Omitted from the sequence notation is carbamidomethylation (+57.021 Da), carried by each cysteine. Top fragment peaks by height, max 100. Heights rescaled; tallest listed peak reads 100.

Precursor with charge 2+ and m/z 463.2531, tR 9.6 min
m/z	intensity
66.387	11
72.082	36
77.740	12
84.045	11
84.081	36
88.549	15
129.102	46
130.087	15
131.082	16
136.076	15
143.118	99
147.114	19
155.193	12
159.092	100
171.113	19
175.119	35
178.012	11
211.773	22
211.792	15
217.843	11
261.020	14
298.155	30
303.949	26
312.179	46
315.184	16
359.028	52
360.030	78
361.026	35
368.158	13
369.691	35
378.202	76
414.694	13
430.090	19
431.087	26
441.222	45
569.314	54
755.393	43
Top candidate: AVWKEHR (prob. 0.99)
Theoretical neutral mass: 924.4930 Da | Error: -1.4 ppm | Backbone bonds with an ion: 5 of 6 | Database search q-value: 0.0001 | Organism: Mus musculus
Peak labels: 72.082 (immonium V), 84.045 (immonium E-H2O), 84.081 (immonium K-NH3), 143.118 (a_2), 159.092 (immonium W), 171.113 (b_2), 175.119 (y_1), 312.179 (y_2), 315.184 (int(WK)), 369.691 (y_5-NH3^2), 378.202 (y_5^2), 441.222 (y_3), 569.314 (y_4), 755.393 (y_5)

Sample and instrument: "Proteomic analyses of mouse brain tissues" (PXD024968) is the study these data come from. The sample comes from Mus musculus. The digest was prepared with trypsin. Spectra from Q Exactive HF, fragmentation method HCD.